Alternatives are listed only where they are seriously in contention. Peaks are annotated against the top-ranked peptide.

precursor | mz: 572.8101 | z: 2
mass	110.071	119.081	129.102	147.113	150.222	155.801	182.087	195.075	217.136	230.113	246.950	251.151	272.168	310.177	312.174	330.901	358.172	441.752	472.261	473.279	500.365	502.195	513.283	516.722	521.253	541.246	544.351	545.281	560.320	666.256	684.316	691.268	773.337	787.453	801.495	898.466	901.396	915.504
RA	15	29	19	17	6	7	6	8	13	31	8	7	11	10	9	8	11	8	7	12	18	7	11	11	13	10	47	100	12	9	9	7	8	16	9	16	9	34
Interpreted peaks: 147.113: y1+ | 310.177: y2+ | 560.320: y4+ | 787.453: y6+ | 915.504: y7+ | 230.113: b2+ | 358.172: b3+ | 129.102: y1-H2O+ | 110.071: Imm-H
Proposed sequence: TQQVQHIYK (very high, 99%)
Monoisotopic mass: 1143.6037 Da | Share of listed intensity explained: 28% | Protein's organism: Rattus norvegicus

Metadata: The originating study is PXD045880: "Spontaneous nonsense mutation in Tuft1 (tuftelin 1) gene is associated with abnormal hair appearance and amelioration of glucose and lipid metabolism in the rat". Sample source (organism): Rattus norvegicus. Experimental condition: strain: BXH6 recombinant inbred; material: liver; genotype: wild type. Protease: trypsin. Acquisition details: instrument Orbitrap Exploris 480, fragmentation HCD.